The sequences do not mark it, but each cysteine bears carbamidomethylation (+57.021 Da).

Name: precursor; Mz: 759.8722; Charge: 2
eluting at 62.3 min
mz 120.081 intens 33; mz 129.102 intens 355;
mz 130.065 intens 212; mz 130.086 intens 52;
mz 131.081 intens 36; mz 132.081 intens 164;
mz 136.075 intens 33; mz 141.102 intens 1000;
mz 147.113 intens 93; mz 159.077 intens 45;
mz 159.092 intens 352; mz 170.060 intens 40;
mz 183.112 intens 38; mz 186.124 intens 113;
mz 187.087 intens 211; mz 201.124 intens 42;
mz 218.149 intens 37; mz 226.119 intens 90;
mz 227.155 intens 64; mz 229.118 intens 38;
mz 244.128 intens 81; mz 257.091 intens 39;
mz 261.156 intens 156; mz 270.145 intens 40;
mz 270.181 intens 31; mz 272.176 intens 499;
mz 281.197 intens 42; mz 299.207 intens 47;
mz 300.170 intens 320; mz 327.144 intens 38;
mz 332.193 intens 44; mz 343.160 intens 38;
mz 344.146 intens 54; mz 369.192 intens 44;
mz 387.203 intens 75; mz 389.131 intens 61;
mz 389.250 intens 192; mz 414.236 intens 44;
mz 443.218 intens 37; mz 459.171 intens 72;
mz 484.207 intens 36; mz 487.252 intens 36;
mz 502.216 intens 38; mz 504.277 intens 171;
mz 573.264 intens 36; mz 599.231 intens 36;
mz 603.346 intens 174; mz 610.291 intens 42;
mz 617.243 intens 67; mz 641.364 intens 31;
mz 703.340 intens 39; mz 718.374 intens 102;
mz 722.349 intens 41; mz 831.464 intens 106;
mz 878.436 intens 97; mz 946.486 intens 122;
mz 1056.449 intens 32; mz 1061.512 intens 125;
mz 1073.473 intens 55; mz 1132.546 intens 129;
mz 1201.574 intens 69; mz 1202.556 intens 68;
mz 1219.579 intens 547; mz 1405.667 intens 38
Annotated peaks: y(1) (147.11), y(2) (261.16), y(3) (389.25), y(4) (504.28), y(5) (603.35), y(6) (718.37), y(7) (831.46), y(8) (946.49), y(9) (1061.51), y(10) (1132.55), y(11) (1219.58), y(11)++ (610.29), y(12) (1405.67), y(12)++ (703.34), b(2) (300.17), b(3) (387.20), b(5) (573.26), y(1)-H2O (129.10), y(1)-NH3 (130.09), y(2)-NH3 (244.13), y(4)-NH3 (487.25), y(11)-H2O (1201.57), y(11)-NH3 (1202.56), b(3)-H2O (369.19), a(2) (272.18), SA-CO internal (131.08), SA internal (159.08), DL-CO internal (201.12), DL internal (229.12), DDL internal (344.15), SADD internal (389.13), DDLD internal (459.17), imm(W) (159.09)
First choice: IWSADDLDVDKNK (high)
Modifications: none
Calculated monoisotopic mass: 1517.7362 Da
Precursor mass error: -4.2 ppm
Matched intensity: 60%
Cleavages seen: 12 of 12
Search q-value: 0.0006
Precursor neutral mass: 1517.730 Da
Probably co-isolated: GKLDNLGVNFENAK [z=2] - b(2) (186.12), y(2) (218.15), b(3) (299.21), y(3) (332.19), b(4) (414.24), b(6) (641.36), y(6) (722.35), y(8) (878.44)

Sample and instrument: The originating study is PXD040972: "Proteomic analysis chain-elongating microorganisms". Recorded for this sample: organism: Clostridium kluyveri-dominated enrichment culture; material: cell pellet; medium: mineral medium. Proteins were cut into peptides with trypsin. Instrument used: Q Exactive. Fragmentation used: HCD.